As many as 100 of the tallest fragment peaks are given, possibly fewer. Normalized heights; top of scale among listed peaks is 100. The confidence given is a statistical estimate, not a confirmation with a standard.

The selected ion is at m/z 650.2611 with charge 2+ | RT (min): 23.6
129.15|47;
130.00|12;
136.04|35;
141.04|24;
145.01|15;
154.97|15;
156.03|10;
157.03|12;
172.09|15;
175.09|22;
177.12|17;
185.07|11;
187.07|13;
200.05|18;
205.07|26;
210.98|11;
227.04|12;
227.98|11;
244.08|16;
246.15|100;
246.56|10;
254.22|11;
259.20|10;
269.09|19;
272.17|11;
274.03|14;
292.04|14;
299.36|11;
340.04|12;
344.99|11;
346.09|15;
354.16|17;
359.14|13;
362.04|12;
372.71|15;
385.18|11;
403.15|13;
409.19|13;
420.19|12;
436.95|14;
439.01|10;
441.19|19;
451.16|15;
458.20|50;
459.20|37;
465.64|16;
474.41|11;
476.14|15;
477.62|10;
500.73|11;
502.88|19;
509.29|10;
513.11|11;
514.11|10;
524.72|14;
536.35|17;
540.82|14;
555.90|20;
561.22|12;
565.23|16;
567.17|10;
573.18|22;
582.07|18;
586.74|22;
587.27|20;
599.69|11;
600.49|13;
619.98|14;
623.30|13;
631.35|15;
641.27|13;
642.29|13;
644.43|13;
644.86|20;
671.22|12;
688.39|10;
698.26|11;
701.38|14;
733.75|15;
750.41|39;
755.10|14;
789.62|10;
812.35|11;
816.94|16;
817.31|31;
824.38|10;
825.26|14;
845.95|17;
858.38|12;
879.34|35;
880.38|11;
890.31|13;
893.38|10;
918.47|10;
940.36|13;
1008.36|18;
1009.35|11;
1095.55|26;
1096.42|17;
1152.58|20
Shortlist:
1. M[Oxidation]GSEEYEPDAR [confident]
Calculated monoisotopic mass: 1298.5085 Da
Error: -0.7 ppm
Share of listed intensity explained: 32%
Taxon: Chlamydomonas reinhardtii
Neutral mass: 1298.508 Da
Order not fixed by the main ion series: P8-D9
Fragment ions: immonium Y = 136.04 | y1 = 175.09 | a2 = 177.12 | b2-18 = 187.07 | b2 = 205.07 | y2 = 246.15 | b3-18 = 274.03 | b3 = 292.04 | b4-18 = 403.15 | y4-17 = 441.19 | y4 = 458.20 | y5 = 587.27 | prec-18^2 = 641.27 | y6 = 750.41 | y7 = 879.34 | y7 13C = 880.38 | y8 = 1008.36 | y8 13C = 1009.35 | y9 = 1095.55 | y9 13C = 1096.42 | y10 = 1152.58

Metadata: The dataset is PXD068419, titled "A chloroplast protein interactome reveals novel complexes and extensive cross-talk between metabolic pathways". The biological material was derived from Chlamydomonas reinhardtii. Sample details: material: cells; genotype: expressing Venus-3xFLAG-tagged chloroplast protein; treatment: anti-FLAG affinity purification; medium: TP medium, air bubbling, 150 umol photons m-2 s-1 light; extract: FLAG pull-down eluate, in-gel tryptic digest. Digestion of the proteins employed trypsin. Source instrument: Orbitrap Fusion Lumos. Fragment tolerance: 0.5 m/z.